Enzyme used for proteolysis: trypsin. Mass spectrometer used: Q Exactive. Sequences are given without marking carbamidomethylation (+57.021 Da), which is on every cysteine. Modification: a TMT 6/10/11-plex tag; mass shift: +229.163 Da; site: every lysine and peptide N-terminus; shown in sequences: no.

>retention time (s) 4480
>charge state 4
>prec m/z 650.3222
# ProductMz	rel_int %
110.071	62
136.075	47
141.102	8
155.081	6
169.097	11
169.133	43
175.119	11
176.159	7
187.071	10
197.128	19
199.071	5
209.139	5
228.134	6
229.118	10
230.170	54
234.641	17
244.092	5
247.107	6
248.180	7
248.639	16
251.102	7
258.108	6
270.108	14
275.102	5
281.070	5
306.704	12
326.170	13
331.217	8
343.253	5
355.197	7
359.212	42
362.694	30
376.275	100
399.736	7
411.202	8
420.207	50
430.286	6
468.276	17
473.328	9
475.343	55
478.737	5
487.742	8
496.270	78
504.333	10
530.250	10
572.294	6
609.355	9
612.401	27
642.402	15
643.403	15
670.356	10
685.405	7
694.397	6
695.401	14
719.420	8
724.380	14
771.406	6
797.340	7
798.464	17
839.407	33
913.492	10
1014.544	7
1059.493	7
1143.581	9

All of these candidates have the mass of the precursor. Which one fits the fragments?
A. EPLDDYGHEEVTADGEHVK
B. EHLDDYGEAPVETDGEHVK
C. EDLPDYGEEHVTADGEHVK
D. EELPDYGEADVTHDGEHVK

B
The b and y ion matches total 8 for A, 21 for B, 8 for C and 8 for D.

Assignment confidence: 0.99
Marked peaks:
| m/z | ion |
|---|---|
| 110.071 | imm H |
| 136.075 | imm Y |
| 141.102 | internal AP-28 |
| 169.097 | internal AP |
| 169.133 | internal PV-28 |
| 187.071 | internal GE |
| 197.128 | internal PV |
| 229.118 | internal LD |
| 230.170 | cleaved tag |
| 248.639 | b2^2+ |
| 258.108 | internal GEA |
| 306.704 | y3^2+ |
| 326.170 | internal PVE |
| 331.217 | a1 |
| 359.212 | b1 |
| 362.694 | b4^2+ |
| 376.275 | y1 |
| 399.736 | y5^2+ |
| 411.202 | b5-18^2+ |
| 420.207 | b5^2+ |
| 468.276 | a2 |
| 475.343 | y2 |
| 496.270 | b2 |
| 530.250 | b7^2+ |
| 572.294 | y8^2+ |
| 609.355 | b3 |
| 612.401 | y3 |
| 670.356 | y10^2+ |
| 724.380 | b4 |
| 798.464 | y5 |
| 839.407 | b5 |
| 913.492 | y6 |
| 1014.544 | y7 |
| 1059.493 | b7 |
| 1143.581 | y8 |